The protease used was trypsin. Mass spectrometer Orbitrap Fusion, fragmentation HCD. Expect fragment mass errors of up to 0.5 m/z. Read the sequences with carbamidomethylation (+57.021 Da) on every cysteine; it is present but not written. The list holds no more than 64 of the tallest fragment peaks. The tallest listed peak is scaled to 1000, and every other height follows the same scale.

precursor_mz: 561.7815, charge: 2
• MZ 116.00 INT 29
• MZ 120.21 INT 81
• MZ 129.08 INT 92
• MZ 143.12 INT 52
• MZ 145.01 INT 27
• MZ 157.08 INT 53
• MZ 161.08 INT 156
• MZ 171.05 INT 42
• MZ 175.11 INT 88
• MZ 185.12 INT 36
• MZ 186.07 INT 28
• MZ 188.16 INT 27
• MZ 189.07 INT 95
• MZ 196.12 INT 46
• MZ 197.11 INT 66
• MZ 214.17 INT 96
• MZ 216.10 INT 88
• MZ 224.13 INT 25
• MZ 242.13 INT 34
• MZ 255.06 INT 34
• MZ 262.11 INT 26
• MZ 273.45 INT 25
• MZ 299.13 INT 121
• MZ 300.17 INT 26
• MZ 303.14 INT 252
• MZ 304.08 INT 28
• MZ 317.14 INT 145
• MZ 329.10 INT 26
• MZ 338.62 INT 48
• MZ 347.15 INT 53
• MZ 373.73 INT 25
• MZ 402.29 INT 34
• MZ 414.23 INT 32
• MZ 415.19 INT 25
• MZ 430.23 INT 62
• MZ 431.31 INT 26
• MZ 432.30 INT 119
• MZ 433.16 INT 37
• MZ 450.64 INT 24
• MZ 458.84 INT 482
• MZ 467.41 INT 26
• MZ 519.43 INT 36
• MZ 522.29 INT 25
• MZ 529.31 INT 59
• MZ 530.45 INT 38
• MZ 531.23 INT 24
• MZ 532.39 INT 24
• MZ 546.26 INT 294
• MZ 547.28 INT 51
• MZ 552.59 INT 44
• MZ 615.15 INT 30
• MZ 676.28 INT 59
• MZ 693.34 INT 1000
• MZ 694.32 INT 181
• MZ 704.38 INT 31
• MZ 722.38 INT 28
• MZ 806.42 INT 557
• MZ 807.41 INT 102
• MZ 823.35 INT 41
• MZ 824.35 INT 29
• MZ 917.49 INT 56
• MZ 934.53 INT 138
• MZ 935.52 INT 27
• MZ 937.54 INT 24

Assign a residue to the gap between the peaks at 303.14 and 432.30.
Observed 129.16, residue mass 129.04, matched to glutamate (E).

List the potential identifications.
TSQIFNEGAR
Posterior probability: 0.99

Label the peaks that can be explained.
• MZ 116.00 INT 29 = ?
• MZ 120.21 INT 81 = F immonium
• MZ 129.08 INT 92 = ?
• MZ 143.12 INT 52 = ?
• MZ 145.01 INT 27 = ?
• MZ 157.08 INT 53 = y1-18
• MZ 161.08 INT 156 = a2
• MZ 171.05 INT 42 = b2-18
• MZ 175.11 INT 88 = y1
• MZ 185.12 INT 36 = ?
• MZ 186.07 INT 28 = ?
• MZ 188.16 INT 27 = ?
• MZ 189.07 INT 95 = b2
• MZ 196.12 INT 46 = ?
• MZ 197.11 INT 66 = ?
• MZ 214.17 INT 96 = ?
• MZ 216.10 INT 88 = ?
• MZ 224.13 INT 25 = ?
• MZ 242.13 INT 34 = ?
• MZ 255.06 INT 34 = ?
• MZ 262.11 INT 26 = ?
• MZ 273.45 INT 25 = ?
• MZ 299.13 INT 121 = b3-18
• MZ 300.17 INT 26 = ?
• MZ 303.14 INT 252 = y3
• MZ 304.08 INT 28 = ?
• MZ 317.14 INT 145 = b3
• MZ 329.10 INT 26 = ?
• MZ 338.62 INT 48 = ?
• MZ 347.15 INT 53 = y6^2
• MZ 373.73 INT 25 = ?
• MZ 402.29 INT 34 = a4
• MZ 414.23 INT 32 = y4-18
• MZ 415.19 INT 25 = ?
• MZ 430.23 INT 62 = b4
• MZ 431.31 INT 26 = ?
• MZ 432.30 INT 119 = y4
• MZ 433.16 INT 37 = y4 13C
• MZ 450.64 INT 24 = ?
• MZ 458.84 INT 482 = y8-18^2
• MZ 467.41 INT 26 = ?
• MZ 519.43 INT 36 = ?
• MZ 522.29 INT 25 = ?
• MZ 529.31 INT 59 = y5-17
• MZ 530.45 INT 38 = ?
• MZ 531.23 INT 24 = ?
• MZ 532.39 INT 24 = ?
• MZ 546.26 INT 294 = y5
• MZ 547.28 INT 51 = y5 13C
• MZ 552.59 INT 44 = ?
• MZ 615.15 INT 30 = ?
• MZ 676.28 INT 59 = y6-17
• MZ 693.34 INT 1000 = y6
• MZ 694.32 INT 181 = y6 13C
• MZ 704.38 INT 31 = ?
• MZ 722.38 INT 28 = ?
• MZ 806.42 INT 557 = y7
• MZ 807.41 INT 102 = y7 13C
• MZ 823.35 INT 41 = ?
• MZ 824.35 INT 29 = ?
• MZ 917.49 INT 56 = y8-17
• MZ 934.53 INT 138 = y8
• MZ 935.52 INT 27 = y8 13C
• MZ 937.54 INT 24 = ?

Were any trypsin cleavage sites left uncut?
No site was missed.

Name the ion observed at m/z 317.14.
That peak, m/z 317.14, is b3: the first 3 residues (TSQ), charge 1+.

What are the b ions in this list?
b2, b3 and b4.